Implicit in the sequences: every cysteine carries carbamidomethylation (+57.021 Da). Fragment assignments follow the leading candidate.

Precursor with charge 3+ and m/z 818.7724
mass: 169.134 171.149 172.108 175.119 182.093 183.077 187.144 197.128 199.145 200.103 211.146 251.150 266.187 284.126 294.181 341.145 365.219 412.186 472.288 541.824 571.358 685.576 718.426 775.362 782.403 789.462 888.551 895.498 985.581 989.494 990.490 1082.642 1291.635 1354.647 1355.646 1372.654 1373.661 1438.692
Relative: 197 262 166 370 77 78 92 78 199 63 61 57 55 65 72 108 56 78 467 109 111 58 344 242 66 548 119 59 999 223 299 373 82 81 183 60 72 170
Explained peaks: int PV-CO 169.134, a2 172.108, y1 175.119, b2-H2O 182.093, b2-NH3 183.077, int PV 197.128, b2 200.103, b3-NH3 284.126, int PPV 294.181, b4-NH3 341.145, int PPVA 365.219, b5-NH3 412.186, y4 472.288, y10²⁺ 541.824, y5 571.358, y6 718.426, b8-NH3 782.403, y7 789.462, b9-NH3 895.498, y9 985.581, y10 1082.642, b13-H2O 1354.647, b13-NH3 1355.646, b13 1372.654, b13+i 1373.661
Match: QATGAEKLLEEDSPPVAFVPTVR
Match confidence: probable, 90%
Also possible: n/a
Molecular formula: C109H176N28O36; Precursor mass error: +6.2 ppm; Share of listed intensity explained: 72%; Bonds covered: 8 of 22; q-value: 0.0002; Order not fixed by the main ion series: Q1-A2, T3-S13, P15-V16, P20-V22

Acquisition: Derived from Microbacterium sp. Recorded for this sample: strain: HG3. The peptides result from digestion with trypsin. Measurements were performed with Q Exactive HF as the instrument.